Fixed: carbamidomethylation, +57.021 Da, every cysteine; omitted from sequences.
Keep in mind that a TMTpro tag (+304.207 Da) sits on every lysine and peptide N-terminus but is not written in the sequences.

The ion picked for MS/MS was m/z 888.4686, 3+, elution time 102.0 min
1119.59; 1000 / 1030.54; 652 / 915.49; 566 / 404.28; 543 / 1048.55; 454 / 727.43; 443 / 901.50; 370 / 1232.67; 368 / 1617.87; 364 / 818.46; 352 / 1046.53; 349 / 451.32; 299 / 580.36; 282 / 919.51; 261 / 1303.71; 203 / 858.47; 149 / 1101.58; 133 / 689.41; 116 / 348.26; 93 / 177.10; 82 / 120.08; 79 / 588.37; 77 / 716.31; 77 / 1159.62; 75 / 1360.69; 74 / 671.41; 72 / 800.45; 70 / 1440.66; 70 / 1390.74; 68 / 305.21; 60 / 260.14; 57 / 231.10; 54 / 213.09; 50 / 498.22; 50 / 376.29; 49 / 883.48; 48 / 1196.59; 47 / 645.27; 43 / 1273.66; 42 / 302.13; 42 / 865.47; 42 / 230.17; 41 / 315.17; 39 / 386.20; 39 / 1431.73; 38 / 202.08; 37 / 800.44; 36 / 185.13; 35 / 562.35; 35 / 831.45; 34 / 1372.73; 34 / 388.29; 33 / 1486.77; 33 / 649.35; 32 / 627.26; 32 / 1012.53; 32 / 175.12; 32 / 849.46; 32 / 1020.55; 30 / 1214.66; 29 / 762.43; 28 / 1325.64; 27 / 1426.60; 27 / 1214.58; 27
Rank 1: VPSTETEALASNLMGMFEK
Estimated probability: 99%
Formula: C104[13C]14H193N23[15N]4O37S2 | Theoretical neutral mass: 2662.3843 Da | Explained intensity: 89% | Cleavages seen: 17 of 18 | Protein match: Rab GDP dissociation inhibitor alpha (Gdi1, P50398) | Precursor neutral mass: 2662.384 Da
Ion assignments: 120.08 (Imm-F), 185.13 (AL internal), 202.08 (SN internal), 213.09 (TE-H2O internal), 231.10 (TE internal), 302.13 (TEA internal), 305.21 (tag ion), 315.17 (SNL internal), 376.29 (a1), 386.20 (LASN internal), 404.28 (b1), 451.32 (y1), 562.35 (y2-H2O), 580.36 (y2), 588.37 (b3), 645.27 (PSTETE internal), 671.41 (b4-H2O), 689.41 (b4), 727.43 (y3), 800.45 (b5-H2O), 818.46 (b5), 858.47 (y4), 901.50 (b6-H2O), 915.49 (y5), 919.51 (b6), 1020.55 (a7), 1030.54 (b7-H2O), 1046.53 (y6), 1048.55 (b7), 1101.58 (b8-H2O), 1119.59 (b8), 1159.62 (y7), 1214.66 (b9-H2O), 1232.67 (b9), 1273.66 (y8), 1303.71 (b10), 1360.69 (y9), 1372.73 (b11-H2O), 1390.74 (b11), 1431.73 (y10), 1486.77 (b12-H2O), 1617.87 (b13)

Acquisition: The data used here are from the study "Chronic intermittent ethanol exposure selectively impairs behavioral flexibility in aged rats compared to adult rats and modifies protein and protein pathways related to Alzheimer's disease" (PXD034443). This sample is of Rattus norvegicus origin. Conditions of this sample: material: hippocampus; time: young adult (8 weeks old at start); tmt mix: ethanol gavage and water gavage rats; fraction: 10. Proteolysis was carried out with trypsin. Which instrument? Q Exactive HF.